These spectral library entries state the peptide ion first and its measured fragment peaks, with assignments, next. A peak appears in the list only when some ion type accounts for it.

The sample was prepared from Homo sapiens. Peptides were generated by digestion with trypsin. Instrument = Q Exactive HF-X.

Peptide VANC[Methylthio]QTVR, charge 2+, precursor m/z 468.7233
    175.119;100 y_1
    143.118;78 a_2
    766.334;60 y_6
    171.113;48 b_2
    837.371;46 y_7
    158.092;26 y_1-NH3
    652.293;24 y_5
    101.071;20 Q immonium
    375.235;18 y_3
    112.087;18 R-NH3 immonium
    749.309;13 y_6-NH3
    820.342;12 y_7-NH3
Probability correct: 0.99

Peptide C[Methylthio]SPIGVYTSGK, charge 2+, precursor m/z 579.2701
    711.367;100 y_7
    183.149;67 internal PI-CO
    461.254;46 y_9 2+
    211.144;22 internal PI
    824.451;21 y_8
    209.041;19 a_2
    921.501;19 y_9
    555.277;15 y_5
    129.102;15 y_1-H2O
    316.078;10 b_3-H2O
    204.133;9 y_2
    654.350;6 y_6
Probability correct: 0.99

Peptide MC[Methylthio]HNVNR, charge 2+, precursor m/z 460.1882
    110.072;100 H immonium
    502.275;58 y_4
    175.119;50 y_1
    104.053;16 M immonium
    639.327;16 y_5
    788.323;16 y_6
    158.092;14 y_1-NH3
    320.169;13 y_5 2+
    252.110;13 internal HN
    388.228;13 y_3
    485.247;12 y_4-NH3
    272.135;11 y_2-NH3
Probability correct: 0.99

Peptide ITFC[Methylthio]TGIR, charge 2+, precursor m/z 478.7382
    120.081;100 F immonium
    742.342;80 y_6
    595.269;49 y_5
    843.393;47 y_7
    187.145;39 a_2
    175.119;25 y_1
    215.138;25 b_2
Probability correct: 0.99

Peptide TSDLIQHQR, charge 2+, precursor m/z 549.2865
    175.119;100 y_1
    568.290;77 y_4
    304.112;67 b_3
    110.072;51 H immonium
    681.385;37 y_5
    909.497;35 y_7
    286.151;29 y_2-NH3
    286.104;29 b_3-H2O
    440.237;24 y_3
    101.072;23 Q immonium
    303.177;22 y_2
    161.092;21 a_2
    189.087;21 b_2
Probability correct: 0.99